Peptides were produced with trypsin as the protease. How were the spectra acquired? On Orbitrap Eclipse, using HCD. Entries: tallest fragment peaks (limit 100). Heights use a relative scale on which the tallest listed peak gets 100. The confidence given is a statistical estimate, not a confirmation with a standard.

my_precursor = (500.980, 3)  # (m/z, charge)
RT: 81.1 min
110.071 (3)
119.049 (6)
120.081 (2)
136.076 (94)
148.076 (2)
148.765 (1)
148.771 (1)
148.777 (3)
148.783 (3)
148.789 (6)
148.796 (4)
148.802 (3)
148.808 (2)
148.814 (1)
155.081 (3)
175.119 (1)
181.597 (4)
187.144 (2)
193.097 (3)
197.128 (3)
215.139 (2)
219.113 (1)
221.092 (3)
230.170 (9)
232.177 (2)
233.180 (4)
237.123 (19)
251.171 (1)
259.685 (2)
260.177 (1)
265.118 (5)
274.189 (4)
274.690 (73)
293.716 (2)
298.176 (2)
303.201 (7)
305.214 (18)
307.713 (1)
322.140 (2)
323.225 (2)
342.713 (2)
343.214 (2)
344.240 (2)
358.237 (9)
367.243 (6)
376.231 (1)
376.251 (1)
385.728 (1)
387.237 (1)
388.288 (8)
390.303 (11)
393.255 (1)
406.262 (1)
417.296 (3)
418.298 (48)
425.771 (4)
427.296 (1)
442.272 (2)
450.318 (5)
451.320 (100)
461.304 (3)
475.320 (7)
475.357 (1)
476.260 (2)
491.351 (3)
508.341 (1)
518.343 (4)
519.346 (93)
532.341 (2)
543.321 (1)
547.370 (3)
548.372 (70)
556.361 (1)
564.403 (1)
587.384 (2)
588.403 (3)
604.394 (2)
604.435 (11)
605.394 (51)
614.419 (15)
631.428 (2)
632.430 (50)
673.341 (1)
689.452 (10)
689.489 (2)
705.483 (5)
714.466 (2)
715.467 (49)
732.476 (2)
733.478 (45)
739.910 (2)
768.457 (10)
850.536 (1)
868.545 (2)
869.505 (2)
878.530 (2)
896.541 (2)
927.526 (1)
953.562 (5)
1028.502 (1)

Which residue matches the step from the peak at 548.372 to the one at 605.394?
Observed difference: 57.022. Matching residue: glycine (G). Residue mass: 57.021.

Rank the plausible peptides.
(+304.21)-LTITYGPK(+304.21) (99%)

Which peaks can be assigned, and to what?
y1+ at 451.320, Imm-Y at 136.076, b2+ at 519.346, y2++ at 274.690, y2+ at 548.372, y3+ at 605.394, b3+ at 632.430, b4-H2O+ at 715.467, b1+ at 418.298, b4+ at 733.478, internal-TY-CO at 237.123, cleaved tag at 305.214, b3-H2O+ at 614.419, a3+ at 604.435, a1+ at 390.303, y4+ at 768.457, y3++ at 303.201, b6+ at 953.562, internal-TY at 265.118, a4+ at 705.483, a2+ at 491.351, internal-GP at 155.081, internal-YG-CO at 193.097, internal-YG at 221.092, internal-TI-H2O at 197.128, b5-H2O+ at 878.530, internal-TI-CO at 187.144, y3-H2O+ at 587.384, internal-TYG at 322.140, b5+ at 896.541, a5+ at 868.545, internal-TI at 215.139, y5+ at 869.505

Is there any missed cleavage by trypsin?
Count: 0.

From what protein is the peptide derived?
Fatty acid-binding protein, liver (Fabp1, P12710), residues 50 to 57.

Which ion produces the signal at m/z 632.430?
For m/z 632.430, the assignment is b3+: the first 3 residues (LTI), charge 1+.

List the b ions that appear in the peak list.
b1, b2, b3, b4, b5 and b6.